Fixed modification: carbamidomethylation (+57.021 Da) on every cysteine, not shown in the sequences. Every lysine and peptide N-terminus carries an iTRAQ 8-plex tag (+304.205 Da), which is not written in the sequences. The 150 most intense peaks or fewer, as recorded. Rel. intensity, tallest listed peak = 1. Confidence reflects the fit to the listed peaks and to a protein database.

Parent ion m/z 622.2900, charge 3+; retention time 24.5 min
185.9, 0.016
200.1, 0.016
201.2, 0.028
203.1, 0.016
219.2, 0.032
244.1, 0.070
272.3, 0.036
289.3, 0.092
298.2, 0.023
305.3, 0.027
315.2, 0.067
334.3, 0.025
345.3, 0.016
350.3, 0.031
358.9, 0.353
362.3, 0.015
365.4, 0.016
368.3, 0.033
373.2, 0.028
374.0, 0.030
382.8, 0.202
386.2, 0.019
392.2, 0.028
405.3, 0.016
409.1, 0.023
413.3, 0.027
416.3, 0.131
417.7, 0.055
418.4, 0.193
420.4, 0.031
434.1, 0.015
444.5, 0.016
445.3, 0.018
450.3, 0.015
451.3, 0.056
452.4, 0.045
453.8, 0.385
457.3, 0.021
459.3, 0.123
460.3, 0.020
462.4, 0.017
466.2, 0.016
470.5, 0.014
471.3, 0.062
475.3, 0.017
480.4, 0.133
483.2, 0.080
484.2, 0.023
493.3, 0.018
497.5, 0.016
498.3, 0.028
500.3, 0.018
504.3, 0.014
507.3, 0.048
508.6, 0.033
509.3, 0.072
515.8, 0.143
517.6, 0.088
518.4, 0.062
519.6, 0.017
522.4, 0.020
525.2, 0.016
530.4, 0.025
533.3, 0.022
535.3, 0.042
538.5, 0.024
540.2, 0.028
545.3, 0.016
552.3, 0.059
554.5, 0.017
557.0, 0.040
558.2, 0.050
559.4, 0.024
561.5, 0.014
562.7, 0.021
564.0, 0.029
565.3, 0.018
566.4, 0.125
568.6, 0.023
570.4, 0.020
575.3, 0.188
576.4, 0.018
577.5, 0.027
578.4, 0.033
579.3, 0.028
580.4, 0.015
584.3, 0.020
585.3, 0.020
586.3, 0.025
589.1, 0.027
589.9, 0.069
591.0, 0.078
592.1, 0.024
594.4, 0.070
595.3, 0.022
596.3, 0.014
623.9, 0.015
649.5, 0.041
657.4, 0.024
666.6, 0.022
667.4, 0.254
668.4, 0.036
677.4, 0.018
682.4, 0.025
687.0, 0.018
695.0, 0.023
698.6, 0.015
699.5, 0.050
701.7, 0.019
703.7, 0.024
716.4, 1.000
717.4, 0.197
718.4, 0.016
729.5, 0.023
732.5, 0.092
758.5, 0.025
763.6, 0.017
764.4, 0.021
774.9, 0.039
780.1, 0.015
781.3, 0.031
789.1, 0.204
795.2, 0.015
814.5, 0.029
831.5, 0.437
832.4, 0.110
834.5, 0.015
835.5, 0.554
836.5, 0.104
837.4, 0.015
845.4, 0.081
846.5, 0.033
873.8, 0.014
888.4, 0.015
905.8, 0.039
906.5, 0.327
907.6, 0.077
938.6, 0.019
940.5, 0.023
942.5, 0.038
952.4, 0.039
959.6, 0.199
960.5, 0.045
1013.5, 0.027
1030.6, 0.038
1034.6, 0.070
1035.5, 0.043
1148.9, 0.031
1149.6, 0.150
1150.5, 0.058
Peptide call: SCDPAAQDPCGLNR [almost certain]
Formula: C67[13C]7H121N24[15N]O27S2
Calculated mass: 1863.8510 Da
Error: -1.5 ppm
Bonds covered: 11 of 13
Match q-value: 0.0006
Neutral mass: 1863.848 Da
Order not fixed by the main ion series: P9-C10, N13-R14
Fragment ions:
- 289.3: y2
- 358.9: y6²⁺
- 382.8: b4²⁺
- 392.2: b1
- 416.3: y7²⁺
- 418.4: b5²⁺
- 453.8: b6²⁺
- 459.3: y4
- 460.3: y4+i
- 480.4: y8²⁺
- 515.8: y9²⁺
- 552.3: b2
- 566.4: b8-H2O²⁺
- 575.3: b8²⁺
- 657.4: y12²⁺
- 667.4: b3
- 668.4: b3+i
- 716.4: y6
- 717.4: y6+i
- 732.5: b11²⁺
- 764.4: b4
- 789.1: b12²⁺
- 831.5: y7
- 832.4: y7+i
- 835.5: b5
- 836.5: b5+i
- 906.5: b6
- 907.6: b6+i
- 959.6: y8
- 960.5: y8+i
- 1030.6: y9
- 1034.6: b7
- 1035.5: b7+i
- 1149.6: b8
- 1150.5: b8+i

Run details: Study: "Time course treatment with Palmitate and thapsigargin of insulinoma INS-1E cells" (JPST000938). The sample was prepared from Rattus rattus. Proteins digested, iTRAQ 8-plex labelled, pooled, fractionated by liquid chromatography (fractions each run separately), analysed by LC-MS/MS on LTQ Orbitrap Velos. Recorded for this sample: material: INS-1E insulinoma cells; strain: INS-1E. Protease for the digest: trypsin. Peptides were fragmented with CID and the spectra were recorded on LTQ Orbitrap Velos. Expect fragment mass errors of up to 0.5 m/z.